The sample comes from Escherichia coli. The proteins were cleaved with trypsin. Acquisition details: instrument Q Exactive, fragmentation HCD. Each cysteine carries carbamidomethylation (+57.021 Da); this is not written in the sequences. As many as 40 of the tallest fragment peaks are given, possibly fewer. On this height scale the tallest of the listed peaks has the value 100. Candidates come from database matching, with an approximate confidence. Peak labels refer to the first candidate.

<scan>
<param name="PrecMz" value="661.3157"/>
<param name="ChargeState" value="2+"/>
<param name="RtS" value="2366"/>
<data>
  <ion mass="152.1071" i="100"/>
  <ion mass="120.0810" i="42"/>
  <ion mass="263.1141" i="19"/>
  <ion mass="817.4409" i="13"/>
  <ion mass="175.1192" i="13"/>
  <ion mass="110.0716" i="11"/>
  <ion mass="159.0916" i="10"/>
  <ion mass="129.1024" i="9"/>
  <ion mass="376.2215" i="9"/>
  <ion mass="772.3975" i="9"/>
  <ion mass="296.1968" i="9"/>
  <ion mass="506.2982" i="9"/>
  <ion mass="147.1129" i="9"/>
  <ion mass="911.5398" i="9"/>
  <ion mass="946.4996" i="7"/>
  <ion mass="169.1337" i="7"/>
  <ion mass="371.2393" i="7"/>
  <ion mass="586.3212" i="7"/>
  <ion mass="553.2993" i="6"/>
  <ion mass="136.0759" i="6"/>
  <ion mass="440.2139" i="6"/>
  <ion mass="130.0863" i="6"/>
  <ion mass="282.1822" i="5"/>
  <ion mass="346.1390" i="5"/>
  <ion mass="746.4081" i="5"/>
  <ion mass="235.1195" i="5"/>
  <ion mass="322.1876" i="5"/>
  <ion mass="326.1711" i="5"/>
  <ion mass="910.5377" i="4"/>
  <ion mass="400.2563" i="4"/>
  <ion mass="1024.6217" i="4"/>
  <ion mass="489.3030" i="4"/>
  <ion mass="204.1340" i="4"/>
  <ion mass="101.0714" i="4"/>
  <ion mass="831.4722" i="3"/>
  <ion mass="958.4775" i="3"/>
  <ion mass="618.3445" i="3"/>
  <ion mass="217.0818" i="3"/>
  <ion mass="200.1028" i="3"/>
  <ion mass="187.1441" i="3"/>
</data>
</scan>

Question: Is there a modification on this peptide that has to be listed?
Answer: Yes. Reportable: crotonylation on K8.

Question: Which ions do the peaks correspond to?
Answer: [(147.1129, "y1"), (204.1340, "y2"), (400.2563, "y3"), (586.3212, "y5"), (772.3975, "y6"), (958.4775, "y7"), (217.0818, "b2"), (129.1024, "y1-H2O"), (130.0863, "y1-NH3"), (346.1390, "b3-H2O"), (440.2139, "internal ADK(+68.03)G"), (120.0810, "imm(F)"), (159.0916, "imm(W)")]

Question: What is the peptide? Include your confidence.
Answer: DTFWWADK(+68.03)GK
Chance of being right: 99%

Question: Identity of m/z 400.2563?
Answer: Ion: y3. m/z: 400.2563. Corresponds to the last 3 residues (KGK), charge 1+.

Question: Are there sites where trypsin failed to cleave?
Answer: No missed sites.